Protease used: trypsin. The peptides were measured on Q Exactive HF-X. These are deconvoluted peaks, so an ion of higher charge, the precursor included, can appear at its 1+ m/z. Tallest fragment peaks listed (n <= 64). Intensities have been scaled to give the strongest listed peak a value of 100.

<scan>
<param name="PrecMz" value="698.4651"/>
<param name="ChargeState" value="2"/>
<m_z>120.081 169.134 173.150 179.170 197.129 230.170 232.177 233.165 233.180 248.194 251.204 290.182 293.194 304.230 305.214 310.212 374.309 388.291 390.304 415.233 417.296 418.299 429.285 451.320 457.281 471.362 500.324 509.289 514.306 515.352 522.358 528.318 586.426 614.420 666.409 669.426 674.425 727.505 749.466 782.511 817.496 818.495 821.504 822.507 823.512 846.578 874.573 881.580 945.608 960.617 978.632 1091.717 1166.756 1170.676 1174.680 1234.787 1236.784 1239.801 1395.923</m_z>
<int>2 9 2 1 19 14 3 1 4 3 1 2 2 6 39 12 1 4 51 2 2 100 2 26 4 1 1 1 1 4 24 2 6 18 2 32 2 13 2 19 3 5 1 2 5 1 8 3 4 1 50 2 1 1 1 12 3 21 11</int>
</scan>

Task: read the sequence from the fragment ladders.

Converting the precursor at m/z 698.4651 (2+) to neutral mass gives 1394.916 Da.

In the y series, reading runs from the C-terminus and begins at water plus a proton (19.018):
y1 451.320: +432.302 = K(+304.21)
y2 522.358: +71.038 = A
y3 669.426: +147.068 = F
y4 782.511: +113.085 = L/I
y5 881.580: +99.069 = V
y6 978.632: +97.052 = P
How far from the last y ion to MH+? 417.29 = L/I with the terminal +304.21

b ladder, read from the N-terminal end, beginning with a proton (1.007):
b1 418.299: +417.292 = L/I with the terminal +304.21
b2 515.352: +97.053 = P
b3 614.420: +99.068 = V
b4 727.505: +113.085 = L/I
b5 874.573: +147.068 = F
b6 945.608: +71.035 = A
What is left from the last b ion to MH+ less water: 432.30 = K(+304.21)

The match is the peptide [TMTpro]-LPVIFAK[TMTpro]. Its calculated mass is 1394.915 Da. Telling L from I takes more than these masses.

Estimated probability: 99%
What each peak is: 451.320 is y1; 522.358 is y2; 669.426 is y3; 782.511 is y4; 881.580 is y5; 978.632 is y6; 418.299 is b1; 515.352 is b2; 614.420 is b3; 727.505 is b4; 874.573 is b5; 945.608 is b6; 390.304 is a1; 586.426 is a3; 846.578 is a5; 1395.923 is precursor; 169.134 is internal PV-CO; 197.129 is internal PV; 310.212 is internal PVI; 457.281 is internal PVIF; 528.318 is internal PVIFA; 120.081 is imm(F); 305.214 is whole tag